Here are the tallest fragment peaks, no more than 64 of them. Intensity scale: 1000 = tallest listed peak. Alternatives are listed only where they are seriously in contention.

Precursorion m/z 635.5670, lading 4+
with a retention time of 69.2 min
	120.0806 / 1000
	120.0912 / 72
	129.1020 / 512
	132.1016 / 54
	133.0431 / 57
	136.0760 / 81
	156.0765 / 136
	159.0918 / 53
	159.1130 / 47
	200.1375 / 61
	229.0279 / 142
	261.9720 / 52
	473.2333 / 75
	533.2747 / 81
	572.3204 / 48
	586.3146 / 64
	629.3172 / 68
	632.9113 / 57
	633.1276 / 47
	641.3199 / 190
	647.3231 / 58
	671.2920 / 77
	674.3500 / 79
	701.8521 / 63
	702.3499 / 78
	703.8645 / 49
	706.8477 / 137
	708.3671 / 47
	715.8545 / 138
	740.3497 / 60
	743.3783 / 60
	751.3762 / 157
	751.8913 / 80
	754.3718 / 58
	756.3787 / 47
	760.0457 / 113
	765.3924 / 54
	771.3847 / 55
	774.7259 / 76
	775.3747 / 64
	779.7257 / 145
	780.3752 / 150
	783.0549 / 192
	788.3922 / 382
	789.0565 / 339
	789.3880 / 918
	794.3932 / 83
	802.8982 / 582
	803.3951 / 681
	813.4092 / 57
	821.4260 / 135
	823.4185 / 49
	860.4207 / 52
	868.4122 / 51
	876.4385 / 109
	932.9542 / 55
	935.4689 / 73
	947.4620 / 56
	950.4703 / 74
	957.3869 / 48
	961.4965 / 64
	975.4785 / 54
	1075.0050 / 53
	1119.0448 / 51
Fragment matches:
120.0806: immonium F
133.0431: immonium C(cam)
200.1375: b2
473.2333: b5
641.3199: b7
671.2920: int(PGRC(+57.02)AE)
674.3500: y7
754.3718: y14^2
760.0457: b21^3
788.3922: b8
789.0565: b22^3
789.3880: b22^3 iso1
794.3932: y15-17^2
802.8982: y15^2
803.3951: y15^2 iso1
821.4260: y8
876.4385: y16^2
935.4689: b9
Interpretation: KASEGPAFFPGRC(+57.02)AEIFARGQSVG
Probability: 90%
Modifications: carbamidomethylation on C13; Molecular formula: C112H171N33O33S; Bonds covered: 10 of 23; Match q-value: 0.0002; Species: Homo sapiens; Residues whose order the peaks leave open: K1-A2, S3-G5, P6-A7, G11-I16, A18-Q21, V23-G24

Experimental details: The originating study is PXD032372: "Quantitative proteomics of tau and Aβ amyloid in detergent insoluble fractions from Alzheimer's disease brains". Species of origin: Homo sapiens. Recorded for this sample: material: frontal cortex; clinical group: Alzheimer's disease. The protease here was Lys-N. MS instrument: Orbitrap Eclipse | fragmentation: HCD.